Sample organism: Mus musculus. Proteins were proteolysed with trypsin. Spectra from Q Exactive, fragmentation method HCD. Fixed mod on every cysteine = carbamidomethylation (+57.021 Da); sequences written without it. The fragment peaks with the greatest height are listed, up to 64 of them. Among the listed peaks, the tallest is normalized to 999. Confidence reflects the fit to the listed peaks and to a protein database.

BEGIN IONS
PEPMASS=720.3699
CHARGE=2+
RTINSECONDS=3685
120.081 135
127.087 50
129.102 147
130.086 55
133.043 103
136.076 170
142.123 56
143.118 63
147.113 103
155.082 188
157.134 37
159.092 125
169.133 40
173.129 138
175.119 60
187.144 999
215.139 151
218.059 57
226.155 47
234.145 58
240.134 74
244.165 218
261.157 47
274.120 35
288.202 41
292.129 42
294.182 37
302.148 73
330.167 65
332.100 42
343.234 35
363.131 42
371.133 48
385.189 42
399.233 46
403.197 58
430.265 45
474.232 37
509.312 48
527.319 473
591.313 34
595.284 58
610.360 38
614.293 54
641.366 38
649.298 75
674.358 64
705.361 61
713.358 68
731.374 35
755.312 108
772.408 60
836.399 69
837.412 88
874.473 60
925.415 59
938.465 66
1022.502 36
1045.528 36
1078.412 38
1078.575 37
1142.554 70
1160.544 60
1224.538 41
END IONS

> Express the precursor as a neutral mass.
Computed: 1438.725 Da. Method: (m/z − 1.00728) × 2.

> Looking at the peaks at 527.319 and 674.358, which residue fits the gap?
A residue mass of 147.035, that of methionine (M) with oxidation, matches the observed gap of 147.039.

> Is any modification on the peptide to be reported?
Yes, this peptide carries oxidation on M8.

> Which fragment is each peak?
527.319 = y5; 136.076 = imm(Y); 129.102 = y1-H2O; 173.129 = a2; 120.081 = imm(F); 147.113 = y1; 837.412 = y7; 302.148 = int(PGF); 1142.554 = y10; 938.465 = y8; 674.358 = y6; 874.473 = y8-CH4SO; 403.197 = int(PGFT); 234.145 = y2; 130.086 = y1-NH3; 509.312 = y5-H2O; 430.265 = y4; 610.360 = y6-CH4SO; 294.182 = int(PPV)

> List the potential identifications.
SLPGFTYM[Oxidation]PPVSK
ID confidence: 90%

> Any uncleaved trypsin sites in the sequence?
No site was missed.

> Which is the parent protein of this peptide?
Apolipoprotein F (Apof, Q91V80), residues 62 to 74.

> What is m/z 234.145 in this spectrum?
Ion y2 is the peak at m/z 234.145: the last 2 residues (SK), charge 1+.